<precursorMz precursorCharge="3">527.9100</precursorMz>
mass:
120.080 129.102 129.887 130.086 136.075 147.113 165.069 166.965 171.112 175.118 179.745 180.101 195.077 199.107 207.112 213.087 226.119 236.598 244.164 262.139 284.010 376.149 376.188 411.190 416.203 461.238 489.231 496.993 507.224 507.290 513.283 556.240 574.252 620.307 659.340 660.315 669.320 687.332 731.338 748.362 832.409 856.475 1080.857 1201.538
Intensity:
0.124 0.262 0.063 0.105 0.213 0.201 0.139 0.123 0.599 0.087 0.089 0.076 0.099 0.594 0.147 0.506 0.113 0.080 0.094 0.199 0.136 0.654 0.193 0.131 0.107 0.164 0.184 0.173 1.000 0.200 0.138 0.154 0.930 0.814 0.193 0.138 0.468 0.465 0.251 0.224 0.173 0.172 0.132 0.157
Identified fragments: 147.113 -> y1 +K, 262.139 -> y2 +D, 376.188 -> y3 +N, 507.224 -> y4 +M, 620.307 -> y5 +L, 748.362 -> y6 +Q, 199.107 -> b2 +PT, 411.190 -> b4 +PD, 574.252 -> b5 +Y, 687.332 -> b6 +L, 129.102 -> y1-H2O, 130.086 -> y1-NH3, 731.338 -> y6-NH3, 556.240 -> b5-H2O, 669.320 -> b6-H2O, 171.112 -> a2, 659.340 -> a6, 213.087 -> int PD, 376.149 -> int PDY, 489.231 -> int PDYL, 136.075 -> Y immonium
Proposed peptide: PTPDYLM[Oxidation]QLMNDK
ID confidence: fairly high
Modifications: oxidation on M7 | Calculated monoisotopic mass: 1580.7215 Da | Intensity explained: 74% | Observed mass: 1580.708 Da | Stretches of unproven order: P1-T2, P3-D4

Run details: Sample source (organism): Homo sapiens. Enzyme: trypsin. The method of fragmentation was HCD.